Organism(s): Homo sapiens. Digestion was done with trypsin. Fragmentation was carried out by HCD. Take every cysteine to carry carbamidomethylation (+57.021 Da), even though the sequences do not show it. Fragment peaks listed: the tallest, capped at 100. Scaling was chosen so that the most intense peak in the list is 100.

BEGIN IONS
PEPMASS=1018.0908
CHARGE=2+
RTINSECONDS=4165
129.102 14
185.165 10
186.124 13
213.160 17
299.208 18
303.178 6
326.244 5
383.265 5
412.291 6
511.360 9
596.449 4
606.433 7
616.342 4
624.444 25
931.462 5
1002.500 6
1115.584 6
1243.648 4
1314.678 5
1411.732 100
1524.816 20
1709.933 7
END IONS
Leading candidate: LVIGKLPAQLAWEALEQR
Certainty: 99%
Close rivals: none close
Theoretical neutral mass: 2034.1626 Da
Precursor mass error: +2.2 ppm
Share of listed intensity explained: 95%
Cleavages seen: 12 of 17
Order taken from the database: L1-V2, W12-E13, A14-E16, Q17-R18
Peaks accounted for:
185.165: a2
186.124: internal-GK
213.160: b2
299.208: internal-IGK
303.178: y2
326.244: b3
383.265: b4
412.291: internal-IGKL
511.360: b5
596.449: a6
606.433: b6-H2O
616.342: y5
624.444: b6
931.462: y7
1002.500: y8
1115.584: y9
1243.648: y10
1314.678: y11
1411.732: y12
1524.816: y13
1709.933: y15